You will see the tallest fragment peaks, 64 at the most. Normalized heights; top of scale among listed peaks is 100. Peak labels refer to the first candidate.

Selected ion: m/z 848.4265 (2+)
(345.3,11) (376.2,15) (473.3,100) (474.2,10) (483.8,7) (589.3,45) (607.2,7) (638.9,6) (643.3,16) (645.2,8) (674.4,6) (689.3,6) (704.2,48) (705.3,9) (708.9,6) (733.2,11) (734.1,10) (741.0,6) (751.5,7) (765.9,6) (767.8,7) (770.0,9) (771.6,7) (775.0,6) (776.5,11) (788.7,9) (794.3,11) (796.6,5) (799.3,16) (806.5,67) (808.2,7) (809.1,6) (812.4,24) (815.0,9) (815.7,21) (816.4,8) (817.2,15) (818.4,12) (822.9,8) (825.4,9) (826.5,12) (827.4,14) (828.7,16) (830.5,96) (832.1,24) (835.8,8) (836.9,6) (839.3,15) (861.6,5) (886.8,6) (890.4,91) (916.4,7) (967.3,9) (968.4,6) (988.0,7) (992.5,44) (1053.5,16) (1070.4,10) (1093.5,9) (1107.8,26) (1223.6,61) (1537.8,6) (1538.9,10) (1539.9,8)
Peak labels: 345.3 (b1); 376.2 (y1); 473.3 (y2); 589.3 (b3); 643.3 (y3); 704.2 (b4); 705.3 (b4 iso1); 806.5 (y4); 839.3 (prec-H2O 2+); 890.4 (b6); 992.5 (y6); 1053.5 (b7); 1107.8 (y7); 1223.6 (b8)
Rank 1: (tmt)-DEDDADYK(ac)PK(tmt)
Estimated confidence: 0.99
Formula: C68[13C]8H116N14[15N]2O27 | Calculated mass: 1694.8405 Da | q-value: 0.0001 | Precursor neutral mass: 1694.838 Da | Order not fixed by the main ion series: E2-D3, A5-D6

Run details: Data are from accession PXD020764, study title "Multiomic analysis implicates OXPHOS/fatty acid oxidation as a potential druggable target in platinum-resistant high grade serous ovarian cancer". The biological source of the sample is Homo sapiens. Conditions of this sample: material: cells; health: high grade serous ovarian cancer; extract: acetyl-lysine peptide enrichment (acetylome); multiplexed conditions: cell line pairs (platinum-sensitive and resistant), carboplatin 8 h, 24 h or vehicle, plus bridge channel. Enzyme: trypsin. Spectra were acquired by CID fragmentation; the instrument was Orbitrap Fusion. MS2 resolution: low (0.5 m/z tolerance).